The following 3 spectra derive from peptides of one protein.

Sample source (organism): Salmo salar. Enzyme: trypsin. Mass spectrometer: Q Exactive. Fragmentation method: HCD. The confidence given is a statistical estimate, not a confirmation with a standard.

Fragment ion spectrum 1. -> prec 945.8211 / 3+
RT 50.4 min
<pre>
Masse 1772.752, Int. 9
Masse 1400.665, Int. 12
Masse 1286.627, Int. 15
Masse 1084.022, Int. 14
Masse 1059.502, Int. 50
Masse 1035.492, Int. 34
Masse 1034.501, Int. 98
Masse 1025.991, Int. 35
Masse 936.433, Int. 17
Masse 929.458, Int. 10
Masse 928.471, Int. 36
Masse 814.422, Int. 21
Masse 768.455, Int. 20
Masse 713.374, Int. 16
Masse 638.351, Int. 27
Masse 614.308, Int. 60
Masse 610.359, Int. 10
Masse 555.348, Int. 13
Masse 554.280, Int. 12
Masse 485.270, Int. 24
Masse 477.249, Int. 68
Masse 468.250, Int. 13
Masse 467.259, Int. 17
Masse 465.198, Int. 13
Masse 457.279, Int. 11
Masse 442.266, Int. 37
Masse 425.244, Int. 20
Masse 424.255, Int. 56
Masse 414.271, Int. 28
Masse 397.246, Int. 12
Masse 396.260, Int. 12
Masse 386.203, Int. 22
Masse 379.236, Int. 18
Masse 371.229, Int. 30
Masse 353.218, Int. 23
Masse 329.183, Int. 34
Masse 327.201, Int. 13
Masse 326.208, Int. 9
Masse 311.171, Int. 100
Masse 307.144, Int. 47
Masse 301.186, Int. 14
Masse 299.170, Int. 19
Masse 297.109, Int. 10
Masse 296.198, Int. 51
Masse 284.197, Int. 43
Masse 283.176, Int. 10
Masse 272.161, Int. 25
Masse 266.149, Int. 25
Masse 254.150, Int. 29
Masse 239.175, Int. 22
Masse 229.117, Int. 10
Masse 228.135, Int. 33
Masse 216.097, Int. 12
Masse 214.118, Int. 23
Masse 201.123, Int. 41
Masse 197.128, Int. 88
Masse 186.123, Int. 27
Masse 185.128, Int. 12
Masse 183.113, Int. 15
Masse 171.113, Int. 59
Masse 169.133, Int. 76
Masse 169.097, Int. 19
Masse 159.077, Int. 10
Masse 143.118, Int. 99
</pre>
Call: GIISALNVPVVEENNNIMNTVHGLC(cam)K
Certainty: near certain
Also possible: none found
What each peak is: [(143.12, "a2"), (159.08, "int. SA"), (169.13, "int. VP-CO"), (171.11, "b2"), (183.11, "int. IS-H2O"), (185.13, "int. AL"), (186.12, "int. NV-CO"), (197.13, "int. VP"), (201.12, "int. IS"), (214.12, "int. NV"), (216.10, "int. NT"), (228.14, "int. LN"), (229.12, "int. VE"), (254.15, "int. ISA-H2O"), (272.16, "int. ISA"), (284.20, "b3"), (296.20, "int. VPV"), (299.17, "int. ALN"), (307.14, "y2"), (311.17, "int. NVP"), (327.20, "int. LNV"), (353.22, "b4-H2O"), (371.23, "b4"), (386.20, "int. SALN"), (414.27, "a5"), (424.26, "b5-H2O"), (442.27, "b5"), (477.25, "y4"), (554.28, "int. PVVEE"), (555.35, "b6"), (614.31, "y5"), (713.37, "y6"), (768.46, "b8"), (814.42, "y7"), (928.47, "y8"), (936.43, "y16^2"), (1025.99, "y18-NH3^2"), (1034.50, "y18^2"), (1059.50, "y9"), (1084.02, "y19^2"), (1286.63, "y11"), (1400.67, "y12")]

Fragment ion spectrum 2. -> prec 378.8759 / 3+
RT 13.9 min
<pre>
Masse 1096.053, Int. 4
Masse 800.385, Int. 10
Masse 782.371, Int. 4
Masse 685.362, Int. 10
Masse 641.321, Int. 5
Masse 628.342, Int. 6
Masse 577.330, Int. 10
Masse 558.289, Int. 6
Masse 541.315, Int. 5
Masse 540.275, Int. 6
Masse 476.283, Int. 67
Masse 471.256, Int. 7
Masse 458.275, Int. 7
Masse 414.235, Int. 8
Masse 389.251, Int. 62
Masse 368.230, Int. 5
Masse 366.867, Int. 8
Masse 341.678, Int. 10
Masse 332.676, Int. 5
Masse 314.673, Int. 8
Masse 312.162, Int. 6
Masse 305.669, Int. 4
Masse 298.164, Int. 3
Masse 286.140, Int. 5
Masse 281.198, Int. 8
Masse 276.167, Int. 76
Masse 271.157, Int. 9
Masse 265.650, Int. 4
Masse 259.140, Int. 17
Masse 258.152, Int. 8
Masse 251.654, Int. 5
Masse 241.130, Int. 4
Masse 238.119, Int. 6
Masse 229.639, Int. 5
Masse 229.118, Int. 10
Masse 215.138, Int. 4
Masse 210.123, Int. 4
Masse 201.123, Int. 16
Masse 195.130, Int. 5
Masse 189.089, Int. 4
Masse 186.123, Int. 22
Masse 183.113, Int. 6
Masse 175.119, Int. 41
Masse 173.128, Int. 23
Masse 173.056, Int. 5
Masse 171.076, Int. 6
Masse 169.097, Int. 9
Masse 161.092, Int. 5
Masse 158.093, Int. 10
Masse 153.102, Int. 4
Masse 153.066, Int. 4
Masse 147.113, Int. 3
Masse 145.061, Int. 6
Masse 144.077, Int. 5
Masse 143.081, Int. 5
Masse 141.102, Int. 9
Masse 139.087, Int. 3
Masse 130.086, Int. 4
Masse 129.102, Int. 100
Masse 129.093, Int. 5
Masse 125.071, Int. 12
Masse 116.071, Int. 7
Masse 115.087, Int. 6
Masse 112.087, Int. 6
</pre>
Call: GKLDGSTSLTR
Certainty: near certain
Also possible: none found
What each peak is: [(112.09, "immonium R-NH3"), (141.10, "b3-H2O^2"), (145.06, "int. GS"), (158.09, "y1-NH3"), (161.09, "int. ST-CO"), (169.10, "b2-NH3"), (171.08, "int. ST-H2O"), (173.06, "int. DG"), (173.13, "int. SL-CO"), (175.12, "y1"), (183.11, "int. SL-H2O"), (186.12, "b2"), (189.09, "int. ST"), (195.13, "y3^2"), (201.12, "int. SL"), (215.14, "int. LT"), (229.12, "int. LD"), (229.64, "y4-H2O^2"), (259.14, "y2-NH3"), (276.17, "y2"), (281.20, "b3-H2O"), (286.14, "int. LDG"), (389.25, "y3"), (414.24, "b4"), (458.28, "y4-H2O"), (471.26, "b5"), (476.28, "y4"), (540.28, "b6-H2O"), (558.29, "b6"), (577.33, "y5"), (641.32, "b7-H2O")]

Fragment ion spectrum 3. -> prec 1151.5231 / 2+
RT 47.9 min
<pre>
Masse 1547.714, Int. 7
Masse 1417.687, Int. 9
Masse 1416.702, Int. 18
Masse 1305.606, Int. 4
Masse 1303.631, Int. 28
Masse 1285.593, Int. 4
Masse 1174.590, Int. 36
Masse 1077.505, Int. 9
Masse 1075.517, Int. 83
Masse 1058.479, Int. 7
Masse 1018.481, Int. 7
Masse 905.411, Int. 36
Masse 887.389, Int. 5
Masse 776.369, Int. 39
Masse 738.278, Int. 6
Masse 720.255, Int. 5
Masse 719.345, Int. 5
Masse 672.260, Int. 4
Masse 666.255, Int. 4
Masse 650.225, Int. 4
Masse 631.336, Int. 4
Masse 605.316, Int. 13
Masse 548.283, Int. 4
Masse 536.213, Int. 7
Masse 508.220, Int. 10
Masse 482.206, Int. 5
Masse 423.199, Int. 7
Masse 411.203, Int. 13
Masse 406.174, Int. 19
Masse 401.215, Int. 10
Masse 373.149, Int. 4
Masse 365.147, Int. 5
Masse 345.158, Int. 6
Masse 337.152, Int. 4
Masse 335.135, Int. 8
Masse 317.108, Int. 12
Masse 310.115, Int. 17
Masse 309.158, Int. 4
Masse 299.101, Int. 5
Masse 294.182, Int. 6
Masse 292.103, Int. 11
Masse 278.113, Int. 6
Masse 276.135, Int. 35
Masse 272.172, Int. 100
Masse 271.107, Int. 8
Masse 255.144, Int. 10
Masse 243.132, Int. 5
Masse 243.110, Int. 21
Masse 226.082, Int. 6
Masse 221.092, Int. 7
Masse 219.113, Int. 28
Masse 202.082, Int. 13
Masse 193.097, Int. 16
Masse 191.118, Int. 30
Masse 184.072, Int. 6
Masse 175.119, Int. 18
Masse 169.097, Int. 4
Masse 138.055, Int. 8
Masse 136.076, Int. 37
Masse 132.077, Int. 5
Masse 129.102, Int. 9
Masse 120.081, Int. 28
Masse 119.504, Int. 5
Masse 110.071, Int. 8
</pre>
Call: AFGYNSDMLEVGIEGNGFEPR
Certainty: near certain
Also possible: none found
What each peak is: [(120.08, "immonium F"), (136.08, "immonium Y"), (175.12, "y1"), (184.07, "int. NS-H2O"), (191.12, "a2"), (193.10, "int. GY-CO"), (202.08, "int. NS"), (219.11, "b2"), (221.09, "int. GY"), (243.13, "int. LE"), (255.14, "y2-NH3"), (272.17, "y2"), (276.14, "b3"), (278.11, "int. YN"), (299.10, "int. NSD-H2O"), (317.11, "int. NSD"), (335.14, "int. GYN"), (365.15, "int. YNS"), (401.22, "y3"), (482.21, "int. FGYN"), (536.21, "b5-NH3"), (548.28, "y4"), (719.35, "y6"), (738.28, "b7-NH3"), (776.37, "y7"), (905.41, "y8"), (1075.52, "y10"), (1174.59, "y11"), (1303.63, "y12"), (1416.70, "y13")]

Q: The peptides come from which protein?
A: Apolipoprotein B-100 (apoba, A0A1S3SQ44).